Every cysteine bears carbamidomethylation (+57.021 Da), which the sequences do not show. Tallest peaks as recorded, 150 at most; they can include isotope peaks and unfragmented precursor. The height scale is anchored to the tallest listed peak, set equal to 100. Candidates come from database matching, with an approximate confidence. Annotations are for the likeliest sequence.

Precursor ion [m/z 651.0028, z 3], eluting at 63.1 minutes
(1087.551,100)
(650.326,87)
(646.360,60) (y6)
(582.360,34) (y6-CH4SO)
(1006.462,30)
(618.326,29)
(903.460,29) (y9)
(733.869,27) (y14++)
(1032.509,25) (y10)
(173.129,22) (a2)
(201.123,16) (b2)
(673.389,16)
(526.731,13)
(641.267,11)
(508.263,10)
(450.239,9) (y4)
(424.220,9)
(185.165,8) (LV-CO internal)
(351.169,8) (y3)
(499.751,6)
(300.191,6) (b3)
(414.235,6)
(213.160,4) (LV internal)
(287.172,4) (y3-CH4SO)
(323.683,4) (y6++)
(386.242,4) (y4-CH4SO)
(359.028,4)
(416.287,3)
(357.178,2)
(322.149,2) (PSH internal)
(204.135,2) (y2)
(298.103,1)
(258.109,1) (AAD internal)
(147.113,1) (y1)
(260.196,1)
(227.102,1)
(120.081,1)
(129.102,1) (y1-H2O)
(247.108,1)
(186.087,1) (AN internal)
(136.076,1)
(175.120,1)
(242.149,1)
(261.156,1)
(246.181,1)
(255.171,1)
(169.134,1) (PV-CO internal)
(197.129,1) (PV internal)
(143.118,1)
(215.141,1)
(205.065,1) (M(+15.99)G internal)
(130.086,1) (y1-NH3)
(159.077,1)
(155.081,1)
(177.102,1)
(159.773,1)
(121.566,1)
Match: SLVANPSHLEAADPVVM(+15.99)GK
Estimated probability: 99%
Precursor mass error: -0.8 ppm
Backbone bonds with an ion: 10 of 18
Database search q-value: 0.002
Protein's organism: Homo sapiens
Cleavage: one end was not made by the enzyme
Order taken from the database: S1-L2, A4-N5, P6-L9, A11-D13, P14-V15

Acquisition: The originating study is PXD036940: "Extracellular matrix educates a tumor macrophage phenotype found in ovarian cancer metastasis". Organism(s): Homo sapiens. Conditions of this sample: clinical group: ovarian cancer metastasis; extract: ECM enrichment, urea solubilization, trypsin digest. Protease for the digest: trypsin. For these measurements the instrument was Q Exactive.